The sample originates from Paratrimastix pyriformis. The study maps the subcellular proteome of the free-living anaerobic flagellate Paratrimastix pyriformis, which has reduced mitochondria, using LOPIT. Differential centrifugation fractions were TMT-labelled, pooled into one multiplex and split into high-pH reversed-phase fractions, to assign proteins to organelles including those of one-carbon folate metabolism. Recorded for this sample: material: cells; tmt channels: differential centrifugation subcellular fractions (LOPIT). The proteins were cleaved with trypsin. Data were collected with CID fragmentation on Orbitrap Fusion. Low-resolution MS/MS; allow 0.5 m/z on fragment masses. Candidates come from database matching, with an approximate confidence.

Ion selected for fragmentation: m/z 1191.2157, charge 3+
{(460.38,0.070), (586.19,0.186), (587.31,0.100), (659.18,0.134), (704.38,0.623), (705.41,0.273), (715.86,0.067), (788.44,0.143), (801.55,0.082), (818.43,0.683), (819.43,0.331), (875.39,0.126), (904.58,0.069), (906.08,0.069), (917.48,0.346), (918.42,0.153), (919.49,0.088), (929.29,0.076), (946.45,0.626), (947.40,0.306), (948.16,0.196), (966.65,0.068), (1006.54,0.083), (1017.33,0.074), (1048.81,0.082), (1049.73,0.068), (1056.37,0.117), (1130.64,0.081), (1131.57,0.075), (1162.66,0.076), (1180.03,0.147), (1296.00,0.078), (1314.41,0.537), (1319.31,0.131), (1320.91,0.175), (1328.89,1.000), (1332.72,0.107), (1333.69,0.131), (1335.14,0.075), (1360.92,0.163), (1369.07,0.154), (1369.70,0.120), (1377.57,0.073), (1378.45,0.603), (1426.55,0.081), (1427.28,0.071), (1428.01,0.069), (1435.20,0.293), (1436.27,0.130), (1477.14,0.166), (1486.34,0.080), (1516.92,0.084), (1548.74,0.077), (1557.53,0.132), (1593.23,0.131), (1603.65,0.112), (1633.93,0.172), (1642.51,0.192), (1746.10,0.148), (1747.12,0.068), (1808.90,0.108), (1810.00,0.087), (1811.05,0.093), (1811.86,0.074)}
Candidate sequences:
- [TMT6plex]-TSGPSESAPSTENEGFMATESDNVVNPFAVDR, probability 90%
Modified residues: a TMT 6/10/11-plex tag on the N-terminus | Precursor error: -0.2 ppm | Matched intensity: 41% | Cleavages seen: 13 of 31 | Source protein: DUF7886 domain-containing protein (PAPYR_1788, A0ABQ8URA0) | Location: 114-145
Peaks accounted for:
{(460.38,0.070) y(4), (586.19,0.186) n/a, (587.31,0.100) n/a, (659.18,0.134) n/a, (704.38,0.623) y(6), (705.41,0.273) y(6) 13C, (715.86,0.067) n/a, (788.44,0.143) b(6), (801.55,0.082) n/a, (818.43,0.683) y(7), (819.43,0.331) y(7) 13C, (875.39,0.126) b(7), (904.58,0.069) b(16)^2+, (906.08,0.069) n/a, (917.48,0.346) y(8), (918.42,0.153) y(8) 13C, (919.49,0.088) n/a, (929.29,0.076) n/a, (946.45,0.626) b(8), (947.40,0.306) b(8) 13C, (948.16,0.196) n/a, (966.65,0.068) n/a, (1006.54,0.083) n/a, (1017.33,0.074) n/a, (1048.81,0.082) n/a, (1049.73,0.068) n/a, (1056.37,0.117) b(19)^2+, (1130.64,0.081) y(10), (1131.57,0.075) n/a, (1162.66,0.076) n/a, (1180.03,0.147) n/a, (1296.00,0.078) n/a, (1314.41,0.537) n/a, (1319.31,0.131) b(24)-H2O^2+, (1320.91,0.175) n/a, (1328.89,1.000) n/a, (1332.72,0.107) y(12), (1333.69,0.131) n/a, (1335.14,0.075) n/a, (1360.92,0.163) n/a, (1369.07,0.154) b(25)-H2O^2+ or b(25)-NH3^2+, (1369.70,0.120) n/a, (1377.57,0.073) b(25)^2+, (1378.45,0.603) n/a, (1426.55,0.081) n/a, (1427.28,0.071) n/a, (1428.01,0.069) n/a, (1435.20,0.293) n/a, (1436.27,0.130) n/a, (1477.14,0.166) n/a, (1486.34,0.080) n/a, (1516.92,0.084) n/a, (1548.74,0.077) n/a, (1557.53,0.132) n/a, (1593.23,0.131) n/a, (1603.65,0.112) b(14), (1633.93,0.172) y(15), (1642.51,0.192) n/a, (1746.10,0.148) n/a, (1747.12,0.068) n/a, (1808.90,0.108) n/a, (1810.00,0.087) n/a, (1811.05,0.093) n/a, (1811.86,0.074) n/a}